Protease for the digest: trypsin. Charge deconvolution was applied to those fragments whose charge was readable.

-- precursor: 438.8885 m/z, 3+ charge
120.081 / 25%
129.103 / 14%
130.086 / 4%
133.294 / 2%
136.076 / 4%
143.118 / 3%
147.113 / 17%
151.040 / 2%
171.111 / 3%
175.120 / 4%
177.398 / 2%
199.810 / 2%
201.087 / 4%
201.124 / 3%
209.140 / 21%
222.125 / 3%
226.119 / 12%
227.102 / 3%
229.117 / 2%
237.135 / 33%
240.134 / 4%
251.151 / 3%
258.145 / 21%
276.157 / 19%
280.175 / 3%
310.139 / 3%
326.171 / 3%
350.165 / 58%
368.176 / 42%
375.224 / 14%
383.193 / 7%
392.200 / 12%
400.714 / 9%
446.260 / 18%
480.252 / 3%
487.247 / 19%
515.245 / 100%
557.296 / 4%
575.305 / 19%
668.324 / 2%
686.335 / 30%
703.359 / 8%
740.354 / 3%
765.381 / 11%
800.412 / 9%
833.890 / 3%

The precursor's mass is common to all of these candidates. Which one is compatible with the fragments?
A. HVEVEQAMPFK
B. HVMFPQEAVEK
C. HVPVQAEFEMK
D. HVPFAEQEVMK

HVMFPQEAVEK, candidate B. Matched b and y ions stand at 2 for A, 12 for B, 2 for C and 2 for D.

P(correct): 0.99
Matched peaks:
- immonium F, 120.08
- y1-H2O, 129.10
- y1-NH3, 130.09
- int. AV-CO, 143.12
- y1, 147.11
- int. AV, 171.11
- int. EA, 201.09
- int. VE-CO, 201.12
- a2, 209.14
- int. PQ, 226.12
- int. VE, 229.12
- b2, 237.14
- y2-H2O, 258.15
- y2, 276.16
- b3-H2O, 350.17
- b3, 368.18
- y3, 375.22
- y7-NH3++, 392.20
- y7++, 400.71
- y4, 446.26
- a4, 487.25
- b4, 515.25
- y5-H2O, 557.30
- y5, 575.31
- y6-NH3, 686.34
- y6, 703.36
- b6, 740.35
- y7, 800.41